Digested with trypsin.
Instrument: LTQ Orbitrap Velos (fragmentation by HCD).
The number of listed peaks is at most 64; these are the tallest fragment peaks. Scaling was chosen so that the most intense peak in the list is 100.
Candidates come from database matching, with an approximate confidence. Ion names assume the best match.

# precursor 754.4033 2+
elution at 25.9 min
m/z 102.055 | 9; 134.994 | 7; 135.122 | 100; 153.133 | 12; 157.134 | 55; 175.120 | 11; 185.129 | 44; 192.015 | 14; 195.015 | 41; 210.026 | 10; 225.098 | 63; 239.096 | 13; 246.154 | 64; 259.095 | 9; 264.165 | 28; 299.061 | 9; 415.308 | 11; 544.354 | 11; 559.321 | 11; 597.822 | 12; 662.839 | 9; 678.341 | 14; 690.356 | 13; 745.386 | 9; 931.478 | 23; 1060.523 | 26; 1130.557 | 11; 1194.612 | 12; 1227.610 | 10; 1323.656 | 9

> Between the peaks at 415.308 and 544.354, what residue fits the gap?
That is a gap of 129.046, so it matches glutamate (E) (residue mass 129.043).

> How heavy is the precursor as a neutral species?
1506.792 Da [(m/z − 1.00728) × 2].

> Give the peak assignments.
153.13 y1, 415.31 y3, 544.35 y4, 931.48 y7, 1060.52 y8, 597.82 y9^2+, 185.13 b2, 1227.61 b10, 678.34 b11^2+, 135.12 y1-18, 264.17 y2-17, 559.32 b5-18, 157.13 a2, 259.10 int. EE, 102.06 immonium E

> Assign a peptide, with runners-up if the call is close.
* ALEK[Label:13C(6)]EEEEEK[Label:13C(6)]QK[Label:13C(6)] | 99%

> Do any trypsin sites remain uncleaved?
Zero.

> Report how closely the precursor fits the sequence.
The m/z should be 754.4029 in theory, so the error is +0.6 ppm.

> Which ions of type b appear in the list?
b2, b10 and b11.